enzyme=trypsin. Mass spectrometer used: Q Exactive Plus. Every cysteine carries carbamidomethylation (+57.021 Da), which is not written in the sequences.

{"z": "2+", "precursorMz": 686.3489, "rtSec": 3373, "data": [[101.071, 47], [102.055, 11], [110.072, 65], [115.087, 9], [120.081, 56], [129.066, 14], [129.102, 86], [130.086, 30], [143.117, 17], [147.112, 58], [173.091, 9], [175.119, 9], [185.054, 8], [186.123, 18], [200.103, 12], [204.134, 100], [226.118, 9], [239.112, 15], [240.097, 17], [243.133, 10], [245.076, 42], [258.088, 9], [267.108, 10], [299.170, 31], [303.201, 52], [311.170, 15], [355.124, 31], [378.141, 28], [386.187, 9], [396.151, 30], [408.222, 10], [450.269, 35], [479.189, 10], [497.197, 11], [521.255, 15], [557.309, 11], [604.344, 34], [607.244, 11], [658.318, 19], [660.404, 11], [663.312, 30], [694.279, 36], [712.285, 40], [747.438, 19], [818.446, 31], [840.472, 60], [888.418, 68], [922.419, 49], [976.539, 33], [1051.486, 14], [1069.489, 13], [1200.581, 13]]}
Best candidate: EEHTQSPIFVGK
Reliability: 50%
Alternatives: EEHTQSPLFVGK - 50%
Measured neutral mass: 1370.683 Da
Explained peaks, assuming the first:
  147.112 y1
  204.134 y2
  303.201 y3
  450.269 y4
  660.404 y6
  747.438 y7
  976.539 y9
  557.309 y10^2+
  396.151 b3
  497.197 b4
  712.285 b6
  922.419 b8
  1069.489 b9
  129.102 y1-H2O
  130.086 y1-NH3
  186.123 y2-H2O
  378.141 b3-H2O
  479.189 b4-H2O
  607.244 b5-H2O
  694.279 b6-H2O
  1051.486 b9-H2O
  102.055 a1
  239.112 HT internal
  267.108 EH internal
  101.071 imm Q
  110.072 imm H
  120.081 imm F